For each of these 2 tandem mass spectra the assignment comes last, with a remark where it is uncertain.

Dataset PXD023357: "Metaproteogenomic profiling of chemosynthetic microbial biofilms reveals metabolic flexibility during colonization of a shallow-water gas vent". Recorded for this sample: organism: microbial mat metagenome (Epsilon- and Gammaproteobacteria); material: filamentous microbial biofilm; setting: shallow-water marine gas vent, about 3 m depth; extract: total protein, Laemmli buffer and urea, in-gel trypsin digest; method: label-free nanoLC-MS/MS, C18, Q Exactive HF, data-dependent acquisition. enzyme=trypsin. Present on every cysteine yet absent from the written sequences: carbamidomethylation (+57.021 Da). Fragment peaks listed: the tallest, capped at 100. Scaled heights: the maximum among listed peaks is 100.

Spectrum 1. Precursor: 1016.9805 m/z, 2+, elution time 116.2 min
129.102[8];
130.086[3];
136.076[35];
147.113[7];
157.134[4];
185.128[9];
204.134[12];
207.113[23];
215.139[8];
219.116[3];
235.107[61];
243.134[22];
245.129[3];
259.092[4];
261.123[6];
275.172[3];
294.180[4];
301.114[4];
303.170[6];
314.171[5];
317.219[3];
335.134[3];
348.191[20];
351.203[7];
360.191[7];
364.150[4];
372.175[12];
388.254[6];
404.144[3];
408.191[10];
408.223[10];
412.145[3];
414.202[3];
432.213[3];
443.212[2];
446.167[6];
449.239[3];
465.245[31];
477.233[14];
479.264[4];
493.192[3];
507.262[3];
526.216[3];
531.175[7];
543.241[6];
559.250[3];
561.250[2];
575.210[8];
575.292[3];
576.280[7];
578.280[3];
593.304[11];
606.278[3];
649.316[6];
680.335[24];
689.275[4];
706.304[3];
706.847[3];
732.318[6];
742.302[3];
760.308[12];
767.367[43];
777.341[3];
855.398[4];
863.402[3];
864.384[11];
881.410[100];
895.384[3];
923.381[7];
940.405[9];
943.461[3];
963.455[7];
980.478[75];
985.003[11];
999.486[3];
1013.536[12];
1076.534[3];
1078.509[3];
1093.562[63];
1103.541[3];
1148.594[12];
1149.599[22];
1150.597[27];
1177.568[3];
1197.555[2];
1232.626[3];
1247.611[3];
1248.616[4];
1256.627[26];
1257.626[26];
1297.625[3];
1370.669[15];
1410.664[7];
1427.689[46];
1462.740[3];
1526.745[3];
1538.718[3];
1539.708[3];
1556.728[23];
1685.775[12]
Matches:
* YAIEEGNYLVNSSQGGGFK, 50%
* YALEEGNYLVNSSQGGGFK, 50%
I/L variants: identical fragment masses.
Observed mass: 2031.946 Da
Ion assignments for the first candidate: y1-H2O 129.102 | y1-NH3 130.086 | immonium Y 136.076 | y1 147.113 | internal-AI-CO 157.134 | internal-AI 185.128 | a2 207.113 | internal-IE-CO 215.139 | b2 235.107 | internal-IE 243.134 | internal-EE 259.092 | y2 294.180 | internal-EGN 301.114 | internal-AIE 314.171 | internal-GNY 335.134 | b3 348.191 | y3 351.203 | internal-IEE 372.175 | y4 408.223 | internal-AIEE 443.212 | a4 449.239 | y5 465.245 | b4 477.233 | y6-NH3 576.280 | a5 578.280 | y6 593.304 | b5 606.278 | y7 680.335 | b7-NH3 760.308 | y8 767.367 | b7 777.341 | y9-H2O 863.402 | y9-NH3 864.384 | y9 881.410 | b8-NH3 923.381 | b8 940.405 | y10-NH3 963.455 | y10 980.478 | y11-NH3 1076.534 | y11 1093.562 | y12 1256.627 | y12 isotope 1257.626 | y13 1370.669 | y14-NH3 1410.664 | y14 1427.689 | y15-H2O 1538.718 | y15-NH3 1539.708 | y15 1556.728 | y16 1685.775

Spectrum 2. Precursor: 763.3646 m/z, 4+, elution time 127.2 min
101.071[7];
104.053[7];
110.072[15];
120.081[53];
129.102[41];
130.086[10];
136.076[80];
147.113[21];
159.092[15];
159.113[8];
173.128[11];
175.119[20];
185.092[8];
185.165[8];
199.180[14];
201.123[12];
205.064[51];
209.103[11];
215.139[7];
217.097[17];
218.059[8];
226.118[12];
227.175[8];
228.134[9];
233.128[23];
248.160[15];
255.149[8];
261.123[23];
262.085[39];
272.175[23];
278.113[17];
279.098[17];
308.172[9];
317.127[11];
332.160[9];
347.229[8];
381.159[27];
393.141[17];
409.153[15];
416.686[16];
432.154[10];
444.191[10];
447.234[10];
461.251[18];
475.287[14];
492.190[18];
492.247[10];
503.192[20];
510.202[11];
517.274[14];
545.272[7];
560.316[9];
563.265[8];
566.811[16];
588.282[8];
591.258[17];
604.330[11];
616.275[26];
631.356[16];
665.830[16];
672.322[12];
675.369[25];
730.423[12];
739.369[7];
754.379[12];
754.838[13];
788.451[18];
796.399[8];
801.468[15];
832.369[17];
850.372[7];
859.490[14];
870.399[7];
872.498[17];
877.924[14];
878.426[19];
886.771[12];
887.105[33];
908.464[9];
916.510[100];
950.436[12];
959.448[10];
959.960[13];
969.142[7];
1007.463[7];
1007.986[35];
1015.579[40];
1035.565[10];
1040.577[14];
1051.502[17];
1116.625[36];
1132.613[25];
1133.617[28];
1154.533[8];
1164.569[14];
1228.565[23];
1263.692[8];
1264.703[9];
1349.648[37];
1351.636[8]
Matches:
* CGVDALFSVSPYYNKPSQEGLYQHYK, 60%
* CGVDAIFSVSPYYNKPSQEGLYQHYK, 20%
* CGVDAIFSVSPYYNKPSQEGIYQHYK, 20%
I/L variants: identical fragment masses.
Observed mass: 3049.429 Da
Ion assignments for the first candidate: immonium Q 101.071 | immonium H 110.072 | immonium F 120.081 | y1-H2O 129.102 | y1-NH3 130.086 | immonium Y 136.076 | y1 147.113 | b2 218.059 | b3 317.127 | b4 432.154 | y3 447.234 | b5 503.192 | a6 588.282 | b6 616.275 | y16+++ 672.322 | y12++ 739.369 | y13++ 796.399 | b8-H2O 832.369 | b8 850.372 | y14++ 877.924 | y14++ isotope 878.426 | y7 908.464 | y15++ 959.448 | b18++ 1007.463 | y16++ 1007.986 | y17++ 1051.502 | y11 1349.648